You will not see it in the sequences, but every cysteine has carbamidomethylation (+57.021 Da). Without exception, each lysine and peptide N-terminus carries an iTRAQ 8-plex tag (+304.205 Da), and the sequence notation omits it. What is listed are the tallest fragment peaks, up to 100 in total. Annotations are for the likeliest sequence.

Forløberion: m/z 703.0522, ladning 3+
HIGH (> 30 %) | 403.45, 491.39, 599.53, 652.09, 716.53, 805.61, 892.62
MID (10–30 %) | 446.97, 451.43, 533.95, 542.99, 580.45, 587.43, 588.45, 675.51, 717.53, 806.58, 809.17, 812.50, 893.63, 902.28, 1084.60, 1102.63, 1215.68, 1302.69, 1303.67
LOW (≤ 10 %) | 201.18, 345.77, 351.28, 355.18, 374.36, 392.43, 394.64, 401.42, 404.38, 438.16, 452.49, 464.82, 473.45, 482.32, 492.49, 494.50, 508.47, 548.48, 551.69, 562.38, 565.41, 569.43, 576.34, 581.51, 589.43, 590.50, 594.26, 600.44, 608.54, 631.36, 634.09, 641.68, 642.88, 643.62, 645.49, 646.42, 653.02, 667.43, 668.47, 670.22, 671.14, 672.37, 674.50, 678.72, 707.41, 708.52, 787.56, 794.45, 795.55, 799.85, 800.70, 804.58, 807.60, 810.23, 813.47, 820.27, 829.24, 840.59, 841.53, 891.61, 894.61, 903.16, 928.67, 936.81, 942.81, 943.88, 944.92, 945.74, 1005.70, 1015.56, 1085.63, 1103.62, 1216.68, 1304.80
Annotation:
y4 805.61
y5 892.62
y4^2+ 403.45
b11^2+ 652.09
b2 491.39
b5 716.53
b10-H2O^2+ 599.53
y5^2+ 446.97
y4 iso1 806.58
y5 iso1 893.63
b9-H2O 1084.60
b11 1302.69
b9-H2O^2+ 542.99
y1 451.43
y13^2+ 809.17
y2 580.45
b10 1215.68
b5 iso1 717.53
b11 iso1 1303.67
b9 1102.63
b10 iso1 1216.68
b9-H2O iso1 1085.63
b11-H2O^2+ 642.88
b2-H2O 473.45
b2 iso1 492.49
y8^2+ 590.50
y3 708.52
y2 iso1 581.51
b1 392.43
b7 928.67
b8 1015.56
y2-H2O 562.38
y4-H2O 787.56
b9 iso1 1103.62
y6 1005.70
y1 iso1 452.49
b7^2+ 464.82
b4 645.49
Best candidate: SVPGAPDSSLSPQEK
Chance of being right: 99%
Molecular formula: C77[13C]14H151N23[15N]2O31; Mass error: -3.3 ppm; Intensity explained: 69%; Bonds covered: 12 of 14; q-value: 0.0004; Precursor neutral mass: 2106.135 Da

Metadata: The sample under study is from Rattus rattus. Protein cleavage by trypsin. Instrument: LTQ Orbitrap Velos, CID. Fragment masses are of low resolution, good to about 0.5 m/z.